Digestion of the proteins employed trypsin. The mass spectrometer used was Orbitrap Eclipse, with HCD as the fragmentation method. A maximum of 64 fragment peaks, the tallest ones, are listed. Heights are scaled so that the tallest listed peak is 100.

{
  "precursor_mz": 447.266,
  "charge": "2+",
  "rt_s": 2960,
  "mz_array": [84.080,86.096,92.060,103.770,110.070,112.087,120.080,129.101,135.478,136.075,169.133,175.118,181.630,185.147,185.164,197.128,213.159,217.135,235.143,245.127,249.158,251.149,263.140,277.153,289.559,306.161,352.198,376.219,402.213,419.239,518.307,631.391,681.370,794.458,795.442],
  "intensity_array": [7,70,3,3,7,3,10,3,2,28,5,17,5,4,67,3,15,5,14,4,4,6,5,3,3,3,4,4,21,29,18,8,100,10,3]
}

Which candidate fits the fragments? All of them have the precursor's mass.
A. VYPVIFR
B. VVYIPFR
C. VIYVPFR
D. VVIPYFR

It's C: VIYVPFR.

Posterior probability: 0.98
Marked peaks: 175.118 y1 | 419.239 y3 | 518.307 y4 | 681.370 y5 | 794.458 y6 | 213.159 b2 | 376.219 b3 | 402.213 y3-NH3 | 185.164 a2 | 169.133 internal VP-CO | 197.128 internal VP | 217.135 internal PF-CO | 235.143 internal YV-CO | 245.127 internal PF | 249.158 internal IY-CO | 263.140 internal YV | 277.153 internal IY | 86.096 immonium L/I | 112.087 immonium R-NH3 | 120.080 immonium F | 136.075 immonium Y